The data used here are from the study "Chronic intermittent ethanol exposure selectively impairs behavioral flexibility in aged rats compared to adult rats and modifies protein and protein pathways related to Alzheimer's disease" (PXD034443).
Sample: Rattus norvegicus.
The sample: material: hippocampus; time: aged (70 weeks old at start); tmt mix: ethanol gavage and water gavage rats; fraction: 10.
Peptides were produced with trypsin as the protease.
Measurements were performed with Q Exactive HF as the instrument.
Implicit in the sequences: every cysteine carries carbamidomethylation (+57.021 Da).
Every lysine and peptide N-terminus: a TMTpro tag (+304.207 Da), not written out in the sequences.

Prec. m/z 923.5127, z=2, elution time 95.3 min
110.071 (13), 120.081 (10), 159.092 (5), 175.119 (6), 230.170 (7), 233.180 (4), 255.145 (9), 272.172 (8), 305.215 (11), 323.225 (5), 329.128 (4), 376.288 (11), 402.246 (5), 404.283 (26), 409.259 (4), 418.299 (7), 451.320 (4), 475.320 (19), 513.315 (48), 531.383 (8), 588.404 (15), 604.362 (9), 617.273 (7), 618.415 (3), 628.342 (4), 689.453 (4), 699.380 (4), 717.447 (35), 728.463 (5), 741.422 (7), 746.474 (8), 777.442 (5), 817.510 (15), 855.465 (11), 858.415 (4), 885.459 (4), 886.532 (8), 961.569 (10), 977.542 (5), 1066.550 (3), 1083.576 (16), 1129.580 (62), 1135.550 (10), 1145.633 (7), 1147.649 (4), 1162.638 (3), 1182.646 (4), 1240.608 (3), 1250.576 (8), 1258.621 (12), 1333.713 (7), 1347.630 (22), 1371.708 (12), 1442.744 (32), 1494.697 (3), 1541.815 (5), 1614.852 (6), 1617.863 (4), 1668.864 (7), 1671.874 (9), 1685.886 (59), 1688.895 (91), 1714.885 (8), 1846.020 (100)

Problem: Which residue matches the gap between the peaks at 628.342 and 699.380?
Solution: Gap 71.038: alanine (A), residue mass 71.037.

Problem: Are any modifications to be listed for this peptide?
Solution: No, none to report.

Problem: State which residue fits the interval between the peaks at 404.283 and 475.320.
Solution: The gap comes to 71.037. The residue that fits is alanine (A), residue mass 71.037.

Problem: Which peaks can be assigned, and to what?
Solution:
m/z 120.08: immonium F
m/z 159.09: immonium W
m/z 175.12: y1
m/z 255.15: y2-17
m/z 272.17: y2
m/z 305.22: cleaved tag
m/z 376.29: a1
m/z 404.28: b1
m/z 475.32: b2
m/z 513.32: y4
m/z 588.40: b3
m/z 617.27: PFWAD internal
m/z 628.34: y5
m/z 689.45: a4
m/z 699.38: y6
m/z 717.45: b4
m/z 885.46: y7
m/z 961.57: b6
m/z 1129.58: y9
m/z 1147.65: b7
m/z 1240.61: y10-18
m/z 1258.62: y10
m/z 1333.71: b9
m/z 1371.71: y11
m/z 1442.74: y12
m/z 1846.02: prec

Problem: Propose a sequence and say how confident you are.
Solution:
1) VALEPFWADLQPR - 99%

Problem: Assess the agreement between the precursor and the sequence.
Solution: The calculated value is m/z 923.5128, and the resulting error is -0.1 ppm.

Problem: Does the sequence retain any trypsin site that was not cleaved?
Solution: No.